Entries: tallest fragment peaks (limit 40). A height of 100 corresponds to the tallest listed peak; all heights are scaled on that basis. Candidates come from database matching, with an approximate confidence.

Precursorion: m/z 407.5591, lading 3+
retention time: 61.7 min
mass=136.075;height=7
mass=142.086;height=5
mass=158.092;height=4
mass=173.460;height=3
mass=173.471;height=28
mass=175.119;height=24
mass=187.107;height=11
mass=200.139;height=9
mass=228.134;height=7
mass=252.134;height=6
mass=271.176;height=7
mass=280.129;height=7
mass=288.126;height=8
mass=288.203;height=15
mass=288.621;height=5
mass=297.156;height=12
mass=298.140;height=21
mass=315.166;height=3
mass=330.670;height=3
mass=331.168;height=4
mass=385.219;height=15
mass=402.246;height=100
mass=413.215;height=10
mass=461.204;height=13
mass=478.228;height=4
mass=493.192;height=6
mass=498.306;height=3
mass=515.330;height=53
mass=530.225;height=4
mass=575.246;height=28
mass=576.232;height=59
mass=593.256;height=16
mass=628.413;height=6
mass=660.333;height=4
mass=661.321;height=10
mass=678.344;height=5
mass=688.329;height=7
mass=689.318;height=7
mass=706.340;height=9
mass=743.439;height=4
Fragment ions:
175.119: y1 +R
288.203: y2 +L
402.246: y3 +N
515.330: y4 +I
628.413: y5 +I
743.439: y6 +D
315.166: b2 +QK[+58.0055]
478.228: b3 +Y
593.256: b4 +D
706.340: b5 +I
158.092: y1-NH3
271.176: y2-NH3
385.219: y3-NH3
498.306: y4-NH3
297.156: b2-H2O
298.140: b2-NH3
461.204: b3-NH3
575.246: b4-H2O
576.232: b4-NH3
288.126: b4-H2O 2+
288.621: b4-NH3 2+
688.329: b5-H2O
689.318: b5-NH3
678.344: a5
200.139: internal IN-CO
228.134: internal IN
136.075: imm Y
Plausible peptides:
1) QK[+58.0055]YDIINLR | leaning, 75%
2) something unlisted | doubtful, 25%
Precursor neutral mass: 1219.655 Da

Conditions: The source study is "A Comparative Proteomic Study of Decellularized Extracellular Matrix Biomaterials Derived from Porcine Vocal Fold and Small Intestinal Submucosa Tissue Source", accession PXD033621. The sample derives from Sus scrofa. Sample details: material: vocal fold; treatment: native (not decellularized). Proteins were subjected to digestion with trypsin. Instrument used: Orbitrap Fusion.